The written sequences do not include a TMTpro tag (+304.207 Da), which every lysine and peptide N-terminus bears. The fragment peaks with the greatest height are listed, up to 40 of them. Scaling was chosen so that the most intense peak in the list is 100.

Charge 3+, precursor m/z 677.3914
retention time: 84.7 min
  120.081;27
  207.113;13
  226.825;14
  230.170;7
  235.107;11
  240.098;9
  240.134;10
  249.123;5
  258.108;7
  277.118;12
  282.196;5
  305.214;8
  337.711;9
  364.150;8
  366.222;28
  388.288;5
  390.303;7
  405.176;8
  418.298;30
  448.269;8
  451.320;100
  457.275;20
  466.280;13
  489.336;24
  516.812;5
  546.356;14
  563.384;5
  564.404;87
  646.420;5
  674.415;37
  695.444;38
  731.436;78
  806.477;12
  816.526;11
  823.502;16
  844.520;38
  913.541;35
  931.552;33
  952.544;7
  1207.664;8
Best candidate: IAGQGLSFEQMLK
Confidence in the match: very high
Modifications: only the fixed ones; Molecular formula: C79[13C]14H154N18[15N]4O25S; Precursor mass error: -0.2 ppm; Matched intensity: 84%; Cleavages seen: 12 of 12; Neutral mass: 2029.152 Da
Annotated peaks:
  120.081;27 immonium F
  207.113;13 int SF-CO
  226.825;14 none
  230.170;7 none
  235.107;11 int SF
  240.098;9 int EQ-H2O
  240.134;10 none
  249.123;5 int FE-CO
  258.108;7 int EQ
  277.118;12 int FE
  282.196;5 none
  305.214;8 tag ion
  337.711;9 none
  364.150;8 int SFE
  366.222;28 none
  388.288;5 none
  390.303;7 a(1)
  405.176;8 int FEQ
  418.298;30 b(1)
  448.269;8 none
  451.320;100 y(1)
  457.275;20 none
  466.280;13 none
  489.336;24 b(2)
  516.812;5 none
  546.356;14 b(3)
  563.384;5 none
  564.404;87 y(2)
  646.420;5 a(4)
  674.415;37 b(4)
  695.444;38 y(3)
  731.436;78 b(5)
  806.477;12 y(4)-NH3
  816.526;11 a(6)
  823.502;16 y(4)
  844.520;38 b(6)
  913.541;35 b(7)-H2O
  931.552;33 b(7)
  952.544;7 y(5)
  1207.664;8 b(9)

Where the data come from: The protease here was trypsin. Note that the instrument was Orbitrap Fusion Lumos.